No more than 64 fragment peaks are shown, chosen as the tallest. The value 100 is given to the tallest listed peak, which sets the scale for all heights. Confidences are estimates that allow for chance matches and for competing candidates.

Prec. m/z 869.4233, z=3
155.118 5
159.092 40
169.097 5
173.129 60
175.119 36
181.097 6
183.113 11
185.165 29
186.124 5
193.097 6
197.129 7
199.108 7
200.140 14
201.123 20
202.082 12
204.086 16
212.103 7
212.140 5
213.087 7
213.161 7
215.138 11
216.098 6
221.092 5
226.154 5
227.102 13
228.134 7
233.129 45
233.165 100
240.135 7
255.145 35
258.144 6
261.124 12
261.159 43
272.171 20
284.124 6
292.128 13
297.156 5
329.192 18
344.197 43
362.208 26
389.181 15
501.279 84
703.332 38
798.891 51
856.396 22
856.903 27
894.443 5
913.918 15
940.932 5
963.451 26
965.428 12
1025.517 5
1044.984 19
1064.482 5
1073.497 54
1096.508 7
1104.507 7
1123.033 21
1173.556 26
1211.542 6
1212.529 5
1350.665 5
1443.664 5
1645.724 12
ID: FITVGYVDDTQFVRFDSDAASPR, near certain
Mods: none
Molecular formula: C117H172N30O38
Calculated mass: 2605.2449 Da
Precursor mass error: +1.2 ppm
Residues whose order the peaks leave open: F1-I2, T10-R14, F15-D16, S17-D18, A19-S21
Peak assignments: 175.119 = y1, 272.171 = y2, 501.279 = y5, 703.332 = y7, 965.428 = y9, 798.891 = y14^2, 856.396 = y15^2, 913.918 = y16^2, 963.451 = y17^2, 1044.984 = y18^2, 1073.497 = y19^2, 1123.033 = y20^2, 1173.556 = y21^2, 261.159 = b2, 362.208 = b3, 255.145 = y2-NH3, 1104.507 = y10-NH3, 1064.482 = y19-H2O^2, 344.197 = b3-H2O, 233.165 = a2, 173.129 = int. TV-CO, 183.113 = int. TV-H2O, 193.097 = int. GY-CO, 197.129 = int. IT-H2O, 201.123 = int. TV, 215.138 = int. IT, 221.092 = int. GY, 240.135 = int. TVG-H2O, 258.144 = int. TVG, 856.903 = y15^2 isotope

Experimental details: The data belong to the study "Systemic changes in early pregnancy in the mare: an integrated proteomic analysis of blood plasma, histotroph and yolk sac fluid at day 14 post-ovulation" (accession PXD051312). The specimen is from Equus caballus. Digestion was done with trypsin. Fragmentation | HCD.